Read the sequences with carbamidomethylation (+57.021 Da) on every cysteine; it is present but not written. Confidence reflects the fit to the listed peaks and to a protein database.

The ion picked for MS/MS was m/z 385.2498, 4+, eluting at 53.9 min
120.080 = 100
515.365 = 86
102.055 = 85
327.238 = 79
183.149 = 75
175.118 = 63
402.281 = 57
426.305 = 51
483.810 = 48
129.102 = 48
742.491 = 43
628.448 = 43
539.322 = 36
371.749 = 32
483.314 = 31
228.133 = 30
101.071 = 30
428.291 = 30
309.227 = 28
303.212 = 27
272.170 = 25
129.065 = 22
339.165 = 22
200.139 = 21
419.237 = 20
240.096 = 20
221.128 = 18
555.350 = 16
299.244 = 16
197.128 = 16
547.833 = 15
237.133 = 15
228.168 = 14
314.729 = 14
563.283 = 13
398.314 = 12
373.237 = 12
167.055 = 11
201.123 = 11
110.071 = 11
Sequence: KVVVEQLNLLVKR
Confidence in the match: 0.99
Not ruled out: none in contention
Modified residues: none | Calculated monoisotopic mass: 1536.9715 Da | Precursor mass error: -0.9 ppm | Intensity explained: 62% | Protein: Mannose-6-phosphate isomerase (MPI, P34949) | Species: Homo sapiens | Precursor neutral mass: 1536.970 Da | Stretches of unproven order: K1-V2
Ion assignments: Q immonium at 101.071, E immonium at 102.055, y1 at 175.118, internal LN-CO at 200.139, internal LN at 228.133, b2 at 228.168, a3 at 299.244, y2 at 303.212, b3-H2O at 309.227, y5(2+) at 314.729, b3 at 327.238, y6(2+) at 371.749, a4 at 398.314, y3 at 402.281, b4 at 426.305, y7(2+) at 428.291, y8-NH3(2+) at 483.810, y4 at 515.365, y9-H2O(2+) at 547.833, b5 at 555.350, y5 at 628.448, y6 at 742.491

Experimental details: Species: Homo sapiens. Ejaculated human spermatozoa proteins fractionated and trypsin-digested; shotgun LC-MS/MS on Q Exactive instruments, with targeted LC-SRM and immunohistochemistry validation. Experimental condition: material: ejaculated spermatozoa. Protease for the digest: trypsin. Fragmentation = HCD.